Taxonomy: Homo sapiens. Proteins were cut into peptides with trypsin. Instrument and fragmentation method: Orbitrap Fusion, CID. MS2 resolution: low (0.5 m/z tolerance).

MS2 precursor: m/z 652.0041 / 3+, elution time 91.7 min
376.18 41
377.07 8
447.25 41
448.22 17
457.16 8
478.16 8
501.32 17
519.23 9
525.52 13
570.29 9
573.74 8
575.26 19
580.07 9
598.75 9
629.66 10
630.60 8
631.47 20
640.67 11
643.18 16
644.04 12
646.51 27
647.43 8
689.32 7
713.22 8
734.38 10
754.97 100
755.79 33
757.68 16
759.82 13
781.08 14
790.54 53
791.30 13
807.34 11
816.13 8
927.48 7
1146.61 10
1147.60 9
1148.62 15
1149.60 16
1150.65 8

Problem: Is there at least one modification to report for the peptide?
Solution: Yes. The peptide carries the following: a TMT 6/10/11-plex tag on the N-terminus, carbamidomethylation on C10 and a TMT 6/10/11-plex tag on K14.

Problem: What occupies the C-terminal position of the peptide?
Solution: Residue: lysine (K).

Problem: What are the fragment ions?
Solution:
376.18	y1+
447.25	y2+
646.51	y4+
570.29	y8++
598.75	y9++
713.22	y12++
1148.62	b9+
575.26	b9++
781.08	b13-H2O++
501.32	b8++ or y3-NH3+
377.07	y1+ isotope
448.22	y2+ isotope
647.43	y4+ isotope

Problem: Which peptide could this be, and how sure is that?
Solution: [TMT6plex]-NWSAAGNAFC[Carbamidomethyl]QAAK[TMT6plex] [99%]

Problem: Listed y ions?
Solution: y1, y2, y4, y8, y9 and y12.

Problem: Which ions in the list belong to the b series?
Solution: b9.

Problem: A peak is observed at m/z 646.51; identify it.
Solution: m/z: 646.51 | Ion: y4+ | Description: the last 4 residues (QAAK), charge 1+